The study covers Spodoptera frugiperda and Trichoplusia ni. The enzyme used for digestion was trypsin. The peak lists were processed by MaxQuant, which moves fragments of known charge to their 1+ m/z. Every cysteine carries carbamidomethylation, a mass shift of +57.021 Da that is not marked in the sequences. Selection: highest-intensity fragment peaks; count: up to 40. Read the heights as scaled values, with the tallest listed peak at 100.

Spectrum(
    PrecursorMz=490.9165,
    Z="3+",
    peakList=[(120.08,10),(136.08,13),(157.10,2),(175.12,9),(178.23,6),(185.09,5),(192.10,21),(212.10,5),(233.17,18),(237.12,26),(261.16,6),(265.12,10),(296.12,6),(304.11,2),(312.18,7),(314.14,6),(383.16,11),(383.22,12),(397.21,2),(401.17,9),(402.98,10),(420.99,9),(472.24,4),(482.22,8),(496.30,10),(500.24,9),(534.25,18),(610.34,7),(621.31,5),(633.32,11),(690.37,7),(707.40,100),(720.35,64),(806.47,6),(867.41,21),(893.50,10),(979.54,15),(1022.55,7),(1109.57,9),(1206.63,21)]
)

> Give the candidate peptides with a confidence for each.
YTPSESVPNLAHR
Reliability: high, 99%

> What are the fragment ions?
136.08 (immonium Y) | 157.10 (int PS-CO) | 175.12 (y1) | 185.09 (int PS) | 212.10 (int PN) | 237.12 (a2) | 265.12 (b2) | 296.12 (int PSE-H2O) | 304.11 (int SES) | 312.18 (y2) | 314.14 (int PSE) | 383.22 (y3) | 401.17 (int PSES) | 496.30 (y4) | 500.24 (int PSESV) | 610.34 (y5) | 690.37 (y6-NH3) | 707.40 (y6) | 806.47 (y7) | 893.50 (y8) | 1022.55 (y9) | 1109.57 (y10) | 1206.63 (y11)